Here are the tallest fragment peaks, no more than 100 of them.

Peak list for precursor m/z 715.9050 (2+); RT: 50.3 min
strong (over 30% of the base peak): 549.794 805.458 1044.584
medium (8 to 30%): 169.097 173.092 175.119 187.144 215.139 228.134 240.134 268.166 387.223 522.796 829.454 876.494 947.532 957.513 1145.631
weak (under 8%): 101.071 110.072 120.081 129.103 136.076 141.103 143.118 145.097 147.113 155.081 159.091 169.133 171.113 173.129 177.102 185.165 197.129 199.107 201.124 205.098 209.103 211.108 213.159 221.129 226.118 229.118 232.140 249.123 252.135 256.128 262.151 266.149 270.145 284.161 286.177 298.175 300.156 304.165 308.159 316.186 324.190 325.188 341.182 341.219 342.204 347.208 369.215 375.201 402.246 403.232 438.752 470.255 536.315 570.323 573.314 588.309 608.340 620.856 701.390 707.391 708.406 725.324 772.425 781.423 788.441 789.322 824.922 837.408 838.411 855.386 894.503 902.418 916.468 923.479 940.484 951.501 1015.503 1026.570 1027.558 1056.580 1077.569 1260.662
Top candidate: ATLTPAAPTATLFR - 99%
Formula: C65H107N17O19
Calculated mass: 1429.7929 Da
Bonds covered: 9 of 13
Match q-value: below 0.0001
From protein: Lipoprotein (FRAAL6195, Q0RCK6)
Protein positions: 477-490
Observed mass: 1429.795 Da
Annotated peaks: {"immonium F": 120.081, "internal PA-28": 141.103, "a2": 145.097, "b2-18": 155.081, "internal PA": 169.097, "b2": 173.092, "y1": 175.119, "internal TL-28": 187.144, "internal TL-18": 197.129, "internal TP": 199.107, "internal TL": 215.139, "internal PAA": 240.134, "internal TPA-18": 252.135, "b3-18": 268.166, "internal TPA": 270.145, "b3": 286.177, "internal TLT-18": 298.175, "internal TLT": 316.186, "internal TPAA": 341.182, "b4-18": 369.215, "b4": 387.223, "y7^2": 403.232, "y8^2": 438.752, "y10^2": 522.796, "y4": 536.315, "y11^2": 573.314, "b7-18": 608.340, "y12-18^2": 620.856, "precursor-17^2": 707.391, "y6": 708.406, "y7": 805.458, "y8": 876.494, "y9": 947.532, "y10-18": 1026.570, "y10-17": 1027.558, "y10": 1044.584, "y11": 1145.631}
Probable co-eluting peptide: AVGFVQGAIGEAVGR (2+), giving b2 171.113, b3 228.134, y2 232.140, b4 375.201, y4 402.246, y6 588.309, y7 701.390, y9 829.454, y10 957.513, y11 1056.580, y13 1260.662

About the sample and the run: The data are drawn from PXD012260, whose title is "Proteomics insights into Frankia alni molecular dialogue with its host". The sample analysed here came from Frankia alni ACN14a. Recorded for this sample: strain: ACN14a. The digestion used trypsin. The instrument was Q Exactive.